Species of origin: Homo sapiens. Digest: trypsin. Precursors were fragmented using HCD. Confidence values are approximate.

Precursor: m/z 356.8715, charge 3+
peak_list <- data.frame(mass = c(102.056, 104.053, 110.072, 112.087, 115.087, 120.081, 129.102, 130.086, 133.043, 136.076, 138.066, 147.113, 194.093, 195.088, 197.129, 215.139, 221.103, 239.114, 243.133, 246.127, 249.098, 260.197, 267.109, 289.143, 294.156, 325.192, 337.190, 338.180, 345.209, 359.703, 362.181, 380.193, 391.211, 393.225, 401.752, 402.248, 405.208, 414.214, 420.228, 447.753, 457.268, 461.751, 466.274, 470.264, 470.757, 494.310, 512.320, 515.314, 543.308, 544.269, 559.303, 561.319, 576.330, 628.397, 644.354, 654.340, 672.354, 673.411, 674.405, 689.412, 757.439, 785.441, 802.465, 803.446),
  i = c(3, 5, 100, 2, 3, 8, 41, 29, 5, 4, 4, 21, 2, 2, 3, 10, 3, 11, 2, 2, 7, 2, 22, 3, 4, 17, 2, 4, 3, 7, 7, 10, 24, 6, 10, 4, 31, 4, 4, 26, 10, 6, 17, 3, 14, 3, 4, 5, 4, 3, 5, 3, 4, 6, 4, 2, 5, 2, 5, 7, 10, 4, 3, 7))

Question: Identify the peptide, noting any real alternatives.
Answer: HEIIRC(cam)LK, 0.99

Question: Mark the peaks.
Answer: 102.056 [imm. E]; 110.072 [imm. H]; 112.087 [imm. R-NH3]; 129.102 [y1-H2O+]; 130.086 [y1-NH3+]; 133.043 [imm. C(cam)]; 147.113 [y1+]; 215.139 [internal EI-CO]; 239.114 [a2+]; 243.133 [internal EI]; 249.098 [b2-H2O+]; 260.197 [y2+]; 267.109 [b2+]; 325.192 [b5++]; 345.209 [y5++]; 362.181 [b3-H2O+]; 380.193 [b3+]; 401.752 [y6++]; 405.208 [b6++]; 420.228 [y3+]; 457.268 [y7-H2O++]; 461.751 [b7++]; 466.274 [y7++]; 512.320 [internal EIIR]; 543.308 [internal IIRC(cam)]; 559.303 [y4-NH3+]; 576.330 [y4+]; 689.412 [y5+]

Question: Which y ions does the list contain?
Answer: y1, y2, y3, y4, y5, y6 and y7.

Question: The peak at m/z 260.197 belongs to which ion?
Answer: The peak at m/z 260.197 comes from y2+, that is, the last 2 residues (LK), charge 1+.

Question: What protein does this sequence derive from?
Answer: Protein diaphanous homolog 1 (DIAPH1, O60610), residues 215 to 222.

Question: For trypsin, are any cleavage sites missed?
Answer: Missed sites: 1, after R5.